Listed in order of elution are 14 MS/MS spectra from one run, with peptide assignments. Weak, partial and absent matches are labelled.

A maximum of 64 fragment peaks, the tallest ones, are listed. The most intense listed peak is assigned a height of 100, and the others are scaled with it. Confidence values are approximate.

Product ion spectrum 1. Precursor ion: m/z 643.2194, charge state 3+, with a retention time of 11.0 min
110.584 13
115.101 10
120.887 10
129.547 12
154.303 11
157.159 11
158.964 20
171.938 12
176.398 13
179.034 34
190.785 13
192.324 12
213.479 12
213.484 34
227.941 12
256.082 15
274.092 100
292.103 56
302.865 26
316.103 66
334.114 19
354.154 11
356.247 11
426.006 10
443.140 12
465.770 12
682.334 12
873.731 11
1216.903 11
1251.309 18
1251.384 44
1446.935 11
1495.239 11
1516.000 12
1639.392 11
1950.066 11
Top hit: no reliable match
Observed mass: 1926.636 Da

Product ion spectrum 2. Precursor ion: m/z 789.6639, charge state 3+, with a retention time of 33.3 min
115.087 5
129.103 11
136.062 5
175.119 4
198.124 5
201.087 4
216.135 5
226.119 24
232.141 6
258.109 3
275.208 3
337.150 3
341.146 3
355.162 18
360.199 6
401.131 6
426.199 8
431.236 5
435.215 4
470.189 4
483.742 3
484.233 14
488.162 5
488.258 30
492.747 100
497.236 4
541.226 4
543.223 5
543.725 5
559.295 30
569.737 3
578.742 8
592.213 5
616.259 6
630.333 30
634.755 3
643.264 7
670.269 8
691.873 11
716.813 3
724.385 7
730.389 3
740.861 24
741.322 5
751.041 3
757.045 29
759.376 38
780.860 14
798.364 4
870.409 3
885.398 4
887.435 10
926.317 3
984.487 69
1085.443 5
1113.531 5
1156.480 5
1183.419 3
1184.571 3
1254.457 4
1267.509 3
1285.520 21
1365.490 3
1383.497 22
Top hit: no reliable match
Observed mass: 2365.970 Da

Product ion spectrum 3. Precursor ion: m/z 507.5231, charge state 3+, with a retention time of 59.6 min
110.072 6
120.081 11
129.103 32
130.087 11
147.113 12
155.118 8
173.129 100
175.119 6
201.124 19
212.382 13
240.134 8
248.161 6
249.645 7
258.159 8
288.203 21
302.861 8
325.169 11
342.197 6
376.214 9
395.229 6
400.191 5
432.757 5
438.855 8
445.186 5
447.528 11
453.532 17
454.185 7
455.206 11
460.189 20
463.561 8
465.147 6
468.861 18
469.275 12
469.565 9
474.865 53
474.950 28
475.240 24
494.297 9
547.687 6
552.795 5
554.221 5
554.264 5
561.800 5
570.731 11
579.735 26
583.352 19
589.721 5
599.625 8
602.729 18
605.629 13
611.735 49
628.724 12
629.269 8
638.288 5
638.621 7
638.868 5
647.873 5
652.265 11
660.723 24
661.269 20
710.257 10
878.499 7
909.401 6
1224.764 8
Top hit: unassigned
Observed mass: 1519.547 Da

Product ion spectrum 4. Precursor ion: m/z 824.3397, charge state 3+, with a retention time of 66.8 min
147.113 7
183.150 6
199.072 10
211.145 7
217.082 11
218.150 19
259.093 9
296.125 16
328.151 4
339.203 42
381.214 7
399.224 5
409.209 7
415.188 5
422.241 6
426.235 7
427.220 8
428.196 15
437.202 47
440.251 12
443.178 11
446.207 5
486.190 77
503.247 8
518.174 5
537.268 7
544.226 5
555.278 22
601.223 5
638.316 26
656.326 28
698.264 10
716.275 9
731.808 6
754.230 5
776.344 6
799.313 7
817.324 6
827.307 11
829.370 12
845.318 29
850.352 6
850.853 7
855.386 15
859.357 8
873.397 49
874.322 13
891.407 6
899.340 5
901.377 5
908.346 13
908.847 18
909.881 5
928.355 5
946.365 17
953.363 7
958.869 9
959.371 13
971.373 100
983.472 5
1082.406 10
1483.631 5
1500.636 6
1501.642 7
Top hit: ESPLQTPTEDGSEEPGSET[Phospho]SDAK, probability 0.45; or ESPLQTPTEDGSEEPGSETS[Phospho]DAK, probability 0.40
The doubt is over which residue is modified.
Protein: Microtubule-associated protein tau (MAPT, P10636) | Observed mass: 2469.997 Da
Assignments for the leading candidate:
mz,ion
971.373,y9
486.190,y9²⁺
873.397,y9-H3PO4
437.202,y9-H3PO4²⁺
339.203,int. PLQ
656.326,b6
638.316,b6-H2O
555.278,b5
218.150,y2
908.847,y17²⁺ isotope
296.125,b3-H2O
874.322,y8
908.346,y17²⁺
959.371,y18²⁺ isotope
440.251,int. PLQT
443.178,int. PTED
217.082,b2
199.072,b2-H2O
1082.406,y10-H2O
958.869,y18²⁺
259.093,int. EE
427.220,b4
859.357,y17-H3PO4²⁺
503.247,y5-H3PO4
409.209,b4-H2O
537.268,b5-H2O
426.235,int. SPLQ
953.363,y9-H2O
211.145,int. PL
1501.642,b14 isotope
147.113,y1
776.344,y8-H3PO4
183.150,int. PL-CO
1500.636,b14
909.881,y18-H3PO4²⁺
601.223,y5
399.224,a4
899.340,y17-H2O²⁺
983.472,b9
328.151,int. PTE

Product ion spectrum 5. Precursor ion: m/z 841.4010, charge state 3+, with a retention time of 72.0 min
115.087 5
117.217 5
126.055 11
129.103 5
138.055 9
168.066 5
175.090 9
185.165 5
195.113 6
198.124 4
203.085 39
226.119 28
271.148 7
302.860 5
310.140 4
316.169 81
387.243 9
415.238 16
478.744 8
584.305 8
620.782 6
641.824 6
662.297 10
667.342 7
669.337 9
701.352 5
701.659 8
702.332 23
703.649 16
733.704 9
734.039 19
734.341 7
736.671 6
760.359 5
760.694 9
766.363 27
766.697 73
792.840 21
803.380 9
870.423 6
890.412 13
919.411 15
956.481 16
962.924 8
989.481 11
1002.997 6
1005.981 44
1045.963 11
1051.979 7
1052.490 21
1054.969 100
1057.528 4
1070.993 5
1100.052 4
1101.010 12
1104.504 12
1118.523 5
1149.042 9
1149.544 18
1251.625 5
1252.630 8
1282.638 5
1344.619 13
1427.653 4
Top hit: not identified
Observed mass: 2521.181 Da

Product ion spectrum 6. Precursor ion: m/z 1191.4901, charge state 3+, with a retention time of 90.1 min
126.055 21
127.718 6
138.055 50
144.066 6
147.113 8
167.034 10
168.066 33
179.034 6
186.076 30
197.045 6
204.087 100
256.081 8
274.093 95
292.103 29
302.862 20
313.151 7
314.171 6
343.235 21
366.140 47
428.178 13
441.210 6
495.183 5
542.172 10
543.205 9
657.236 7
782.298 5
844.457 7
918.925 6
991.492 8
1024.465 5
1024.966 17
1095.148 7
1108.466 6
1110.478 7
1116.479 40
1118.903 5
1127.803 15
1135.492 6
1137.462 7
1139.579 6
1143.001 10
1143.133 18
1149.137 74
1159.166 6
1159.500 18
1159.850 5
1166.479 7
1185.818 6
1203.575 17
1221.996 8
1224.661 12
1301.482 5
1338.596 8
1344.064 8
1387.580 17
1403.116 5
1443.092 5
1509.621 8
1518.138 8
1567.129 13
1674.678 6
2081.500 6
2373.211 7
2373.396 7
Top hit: GAPSQDDESGGIEDS[Phospho]PDRGAC[Carbamidomethyl]STPDM[Oxidation]PQFEPVK, probability 0.75; or GAPSQDDESGGIEDSPDRGAC[Carbamidomethyl]ST[Phospho]PDM[Oxidation]PQFEPVK, probability 0.05; or anything else, probability 0.20
The doubt is over which residue is modified.
Observed mass: 3571.448 Da
Assignments for the leading candidate:
mz,ion
343.235,y3
1203.575,y10
991.492,y8
147.113,y1
313.151,b4
844.457,y7
441.210,b5
1139.579,y10-CH4SO
1185.818,p-NH3³⁺
1024.465,y18²⁺
782.298,b8-H2O
1443.092,y26-NH3²⁺

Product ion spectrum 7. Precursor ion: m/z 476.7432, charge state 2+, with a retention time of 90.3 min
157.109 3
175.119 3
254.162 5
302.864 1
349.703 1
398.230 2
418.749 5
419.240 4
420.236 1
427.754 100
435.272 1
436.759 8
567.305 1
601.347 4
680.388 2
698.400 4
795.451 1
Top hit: RPPT[Phospho]VFR, probability 0.80; or anything else, probability 0.20
Observed mass: 951.472 Da
Assignments:
mz,ion
427.754,p-H3PO4²⁺
254.162,b2
601.347,y5-H3PO4
698.400,y6-H3PO4
175.119,y1
157.109,y1-H2O
680.388,b6-H3PO4
349.703,y6-H3PO4²⁺

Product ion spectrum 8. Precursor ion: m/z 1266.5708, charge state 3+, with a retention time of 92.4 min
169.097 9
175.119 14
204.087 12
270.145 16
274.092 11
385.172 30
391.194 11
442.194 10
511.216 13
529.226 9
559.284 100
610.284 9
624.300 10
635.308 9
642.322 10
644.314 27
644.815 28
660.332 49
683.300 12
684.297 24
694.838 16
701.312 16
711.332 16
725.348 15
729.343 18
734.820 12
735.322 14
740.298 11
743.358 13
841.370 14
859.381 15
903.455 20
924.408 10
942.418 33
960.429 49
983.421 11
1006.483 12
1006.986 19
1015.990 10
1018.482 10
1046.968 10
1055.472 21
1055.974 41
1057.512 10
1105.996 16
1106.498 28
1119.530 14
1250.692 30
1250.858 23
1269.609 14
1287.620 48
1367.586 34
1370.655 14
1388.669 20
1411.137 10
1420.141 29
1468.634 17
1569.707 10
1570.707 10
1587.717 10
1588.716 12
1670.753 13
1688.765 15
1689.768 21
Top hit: SATPATDGSATPATDGSVTPATDGSIT[Phospho]PATDGSVTPATDR, probability 0.65; or SATPATDGSATPATDGSVTPATDGSITPAT[Phospho]DGSVTPATDR, probability 0.10; or SATPATDGSATPATDGSVTPATDGS[Phospho]ITPATDGSVTPATDR, probability 0.10; or SATPATDGSATPATDGSVTPAT[Phospho]DGSITPATDGSVTPATDR, probability 0.05
The doubt is over which residue is modified.
Protein: CaM kinase-like vesicle-associated protein (CAMKV, Q8NCB2) | Observed mass: 3796.691 Da
Assignments for the leading candidate:
mz,ion
559.284,y5
960.429,b11
660.332,y6
1287.620,y13
1055.974,y21²⁺ isotope
942.418,b11-H2O
385.172,int. PATD
1106.498,y22²⁺ isotope
644.815,y13²⁺ isotope
644.314,y13²⁺
1055.472,y21²⁺
1689.768,b19 isotope
903.455,y9
1006.986,y21-H3PO4²⁺ isotope
1468.634,y14
270.145,int. ATP
701.312,b8
1105.996,y22²⁺
859.381,b10
1688.765,b19
1269.609,y13-H2O
175.119,y1
1119.530,y11
1370.655,y14-H3PO4
735.322,y14²⁺ isotope
841.370,b10-H2O
1670.753,b19-H2O
683.300,b8-H2O
1006.483,y21-H3PO4²⁺
734.820,y14²⁺
1588.716,b18 isotope
391.194,y3
1570.707,b18-H2O isotope
1046.968,y21-NH3²⁺
1018.482,y10
1587.717,b18
642.322,y6-H2O
442.194,int. PATDG
1569.707,b18-H2O
1411.137,y29-NH3²⁺
529.226,int. PATDGS
635.308,y13-H2O²⁺
169.097,int. PA

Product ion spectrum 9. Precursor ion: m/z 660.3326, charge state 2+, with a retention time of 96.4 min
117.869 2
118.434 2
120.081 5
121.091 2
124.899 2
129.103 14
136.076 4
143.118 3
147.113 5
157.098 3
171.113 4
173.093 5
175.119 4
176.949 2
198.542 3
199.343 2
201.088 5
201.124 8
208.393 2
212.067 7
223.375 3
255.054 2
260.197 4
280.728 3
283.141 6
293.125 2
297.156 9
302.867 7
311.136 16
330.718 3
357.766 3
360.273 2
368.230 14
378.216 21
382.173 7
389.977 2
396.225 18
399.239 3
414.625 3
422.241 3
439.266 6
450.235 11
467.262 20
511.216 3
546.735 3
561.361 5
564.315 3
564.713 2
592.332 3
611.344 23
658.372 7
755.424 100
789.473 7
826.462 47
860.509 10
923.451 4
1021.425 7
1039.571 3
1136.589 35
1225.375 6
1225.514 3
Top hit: LS[Phospho]NVAPPC[Carbamidomethyl]ILR, probability 0.95
Molecular formula: C54H95N16O18PS | Bonds covered: 5 of 10 | Protein: Microtubule-associated protein RP/EB family member 3 (MAPRE3, Q9UPY8) | Observed mass: 1318.651 Da
Assignments:
mz,ion
755.424,y6
826.462,y7
611.344,p-H3PO4²⁺
378.216,y6²⁺
467.262,b5-H3PO4
396.225,b4-H3PO4
297.156,b3-H3PO4
658.372,y5
171.113,int. VA
175.119,y1
143.118,int. VA-CO
564.315,b6-H3PO4
1039.571,y9

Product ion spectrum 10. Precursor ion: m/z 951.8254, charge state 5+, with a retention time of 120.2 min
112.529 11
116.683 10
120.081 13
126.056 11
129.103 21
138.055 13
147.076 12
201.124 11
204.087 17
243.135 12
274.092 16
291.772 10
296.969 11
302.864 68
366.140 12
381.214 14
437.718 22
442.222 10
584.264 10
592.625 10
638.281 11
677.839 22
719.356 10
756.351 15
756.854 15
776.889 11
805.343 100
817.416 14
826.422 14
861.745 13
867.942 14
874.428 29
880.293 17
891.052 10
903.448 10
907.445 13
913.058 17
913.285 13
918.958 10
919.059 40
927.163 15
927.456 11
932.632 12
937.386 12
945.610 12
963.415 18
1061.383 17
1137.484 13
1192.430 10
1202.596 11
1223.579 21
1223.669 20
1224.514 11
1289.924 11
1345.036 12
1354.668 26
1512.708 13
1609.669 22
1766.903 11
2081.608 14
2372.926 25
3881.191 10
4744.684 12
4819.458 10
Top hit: no peptide assigned
Observed mass: 4754.091 Da

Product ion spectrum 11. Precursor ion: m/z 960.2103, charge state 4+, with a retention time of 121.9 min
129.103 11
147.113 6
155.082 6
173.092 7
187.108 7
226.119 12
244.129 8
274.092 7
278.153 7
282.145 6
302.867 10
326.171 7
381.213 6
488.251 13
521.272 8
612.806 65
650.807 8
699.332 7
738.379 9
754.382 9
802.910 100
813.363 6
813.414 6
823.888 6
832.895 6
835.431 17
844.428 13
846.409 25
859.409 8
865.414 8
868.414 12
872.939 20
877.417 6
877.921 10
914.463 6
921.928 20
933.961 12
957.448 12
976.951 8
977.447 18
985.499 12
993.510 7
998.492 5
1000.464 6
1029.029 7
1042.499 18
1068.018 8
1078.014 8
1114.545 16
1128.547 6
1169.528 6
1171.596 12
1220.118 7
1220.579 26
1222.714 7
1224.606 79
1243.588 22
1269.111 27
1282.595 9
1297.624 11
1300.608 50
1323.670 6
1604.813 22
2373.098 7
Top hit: unknown
Observed mass: 3836.812 Da

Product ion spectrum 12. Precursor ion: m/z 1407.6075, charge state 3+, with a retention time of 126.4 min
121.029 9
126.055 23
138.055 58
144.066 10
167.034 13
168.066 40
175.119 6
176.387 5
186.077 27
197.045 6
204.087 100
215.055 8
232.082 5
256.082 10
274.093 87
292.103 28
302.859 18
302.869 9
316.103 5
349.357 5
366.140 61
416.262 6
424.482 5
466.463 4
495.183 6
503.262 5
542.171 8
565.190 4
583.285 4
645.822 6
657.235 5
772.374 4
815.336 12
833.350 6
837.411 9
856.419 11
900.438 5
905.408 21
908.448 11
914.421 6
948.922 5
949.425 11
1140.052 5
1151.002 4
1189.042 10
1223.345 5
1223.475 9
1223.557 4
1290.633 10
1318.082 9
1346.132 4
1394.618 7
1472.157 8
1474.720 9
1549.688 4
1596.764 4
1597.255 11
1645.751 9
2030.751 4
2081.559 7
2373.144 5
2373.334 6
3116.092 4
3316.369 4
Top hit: unknown
Observed mass: 4219.801 Da

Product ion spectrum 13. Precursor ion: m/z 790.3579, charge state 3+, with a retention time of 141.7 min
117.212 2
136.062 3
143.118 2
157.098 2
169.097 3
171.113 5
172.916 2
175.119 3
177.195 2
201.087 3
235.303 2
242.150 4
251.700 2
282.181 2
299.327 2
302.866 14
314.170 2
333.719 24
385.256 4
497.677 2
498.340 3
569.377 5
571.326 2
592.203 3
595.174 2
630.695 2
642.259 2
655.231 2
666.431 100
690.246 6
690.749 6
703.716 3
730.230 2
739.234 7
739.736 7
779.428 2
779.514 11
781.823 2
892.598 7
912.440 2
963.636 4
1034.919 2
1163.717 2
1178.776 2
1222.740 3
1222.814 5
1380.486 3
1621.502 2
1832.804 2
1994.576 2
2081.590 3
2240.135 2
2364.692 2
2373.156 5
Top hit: no reliable match
Observed mass: 2368.052 Da

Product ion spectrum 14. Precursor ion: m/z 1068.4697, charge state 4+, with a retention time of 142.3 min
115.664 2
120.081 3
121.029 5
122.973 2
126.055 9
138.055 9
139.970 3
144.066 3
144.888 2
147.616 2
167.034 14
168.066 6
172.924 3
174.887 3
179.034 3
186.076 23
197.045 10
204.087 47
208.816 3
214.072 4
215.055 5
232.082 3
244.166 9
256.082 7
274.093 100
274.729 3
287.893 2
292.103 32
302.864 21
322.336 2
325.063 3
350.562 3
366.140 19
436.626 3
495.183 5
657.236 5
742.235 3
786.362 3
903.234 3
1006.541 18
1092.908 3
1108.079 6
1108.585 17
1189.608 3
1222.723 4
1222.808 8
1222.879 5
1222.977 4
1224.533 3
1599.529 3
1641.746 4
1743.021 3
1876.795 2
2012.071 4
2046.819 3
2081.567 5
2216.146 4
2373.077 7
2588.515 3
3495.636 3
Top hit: no confident match
Observed mass: 4269.850 Da

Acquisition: The sample comes from Homo sapiens. Sample conditions: material: brain tissue, entorhinal cortex; clinical group: Alzheimer's disease (Braak stage III-IV); extract: Fe(III)-IMAC phosphopeptide enrichment. The peptides come from proteins digested with trypsin. Mass spectrometer: Q Exactive HF. Fragmentation method: HCD.